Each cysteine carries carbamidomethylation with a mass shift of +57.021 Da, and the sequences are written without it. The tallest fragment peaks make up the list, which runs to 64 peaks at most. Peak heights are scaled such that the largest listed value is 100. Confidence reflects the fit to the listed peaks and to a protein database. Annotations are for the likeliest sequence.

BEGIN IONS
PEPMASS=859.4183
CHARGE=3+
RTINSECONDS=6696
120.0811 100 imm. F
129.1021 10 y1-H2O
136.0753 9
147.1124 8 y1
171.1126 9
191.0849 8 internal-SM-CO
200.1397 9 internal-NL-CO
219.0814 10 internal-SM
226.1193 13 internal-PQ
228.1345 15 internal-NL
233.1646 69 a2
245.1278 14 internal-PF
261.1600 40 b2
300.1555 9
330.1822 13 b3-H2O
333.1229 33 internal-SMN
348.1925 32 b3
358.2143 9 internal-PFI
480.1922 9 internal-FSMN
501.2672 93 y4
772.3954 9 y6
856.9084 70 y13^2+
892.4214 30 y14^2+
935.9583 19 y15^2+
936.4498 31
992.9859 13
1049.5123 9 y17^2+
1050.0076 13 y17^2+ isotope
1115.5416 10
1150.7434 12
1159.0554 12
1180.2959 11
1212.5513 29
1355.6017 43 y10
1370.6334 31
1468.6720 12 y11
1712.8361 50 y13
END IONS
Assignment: IFSMNLSAPFICEFFRDPQEK [0.99]
Formula: C118H174N28O33S2 | Calculated monoisotopic mass: 2575.2240 Da | Precursor error: +3.5 ppm | Share of listed intensity explained: 81% | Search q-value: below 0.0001 | Precursor neutral mass: 2575.233 Da

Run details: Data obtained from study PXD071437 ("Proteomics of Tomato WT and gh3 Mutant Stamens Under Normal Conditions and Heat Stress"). This one is from Solanum lycopersicum. Proteomes of tomato Micro-Tom wild type and gh3 mutant stamens are compared. Stamens from 10 mm buds were sampled under normal conditions and after 5 days of heat stress. The design tests genotype and heat effects. Experimental condition: strain: Micro-Tom; material: stamens from 10 mm floral buds. The sample was digested using trypsin. Tandem mass spectra were obtained on Q Exactive.